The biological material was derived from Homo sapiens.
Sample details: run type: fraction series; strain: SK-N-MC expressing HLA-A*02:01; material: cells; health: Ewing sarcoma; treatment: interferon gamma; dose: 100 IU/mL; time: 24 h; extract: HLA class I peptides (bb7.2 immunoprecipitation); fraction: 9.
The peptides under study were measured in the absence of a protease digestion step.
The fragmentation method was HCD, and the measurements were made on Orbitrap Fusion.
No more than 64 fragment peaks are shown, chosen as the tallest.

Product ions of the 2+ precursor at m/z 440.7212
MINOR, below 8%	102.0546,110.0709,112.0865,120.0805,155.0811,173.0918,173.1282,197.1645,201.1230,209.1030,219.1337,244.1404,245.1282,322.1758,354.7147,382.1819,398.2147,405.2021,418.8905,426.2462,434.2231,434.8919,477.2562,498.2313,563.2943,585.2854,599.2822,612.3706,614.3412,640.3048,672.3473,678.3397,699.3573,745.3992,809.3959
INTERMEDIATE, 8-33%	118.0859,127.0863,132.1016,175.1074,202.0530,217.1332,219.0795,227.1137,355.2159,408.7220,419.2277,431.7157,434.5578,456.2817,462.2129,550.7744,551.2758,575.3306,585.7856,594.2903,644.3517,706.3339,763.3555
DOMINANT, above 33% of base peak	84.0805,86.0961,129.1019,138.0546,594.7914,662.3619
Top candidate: AM(+15.99)SRPFGV
Certainty: 0.99
Molecular formula: C38H61N11O11S | Theoretical neutral mass: 879.4273 Da | Explained intensity: 38% | Bonds covered: 7 of 7 | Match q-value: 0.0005 | Protein: Proteasome subunit alpha type-5 (PSMA5, P28066) | Protein's organism: Homo sapiens | Precursor neutral mass: 879.428 Da | Order not fixed by the main ion series: none
What each peak is:
m/z 112.0865: R-NH3 immonium
m/z 118.0859: y1
m/z 120.0805: F immonium
m/z 155.0811: b2-CH4SO
m/z 175.1074: y2
m/z 219.0795: b2
m/z 322.1758: y3
m/z 382.1819: b7^2+
m/z 398.2147: b4-CH4SO
m/z 405.2021: y7^2+
m/z 408.7220: p-CH4SO^2+
m/z 419.2277: y4
m/z 431.7157: p-H2O^2+
m/z 462.2129: b4
m/z 575.3306: y5
m/z 644.3517: y6-H2O
m/z 662.3619: y6
m/z 678.3397: a6
m/z 699.3573: b7-CH4SO
m/z 706.3339: b6
m/z 745.3992: y7-CH4SO
m/z 763.3555: b7
m/z 809.3959: y7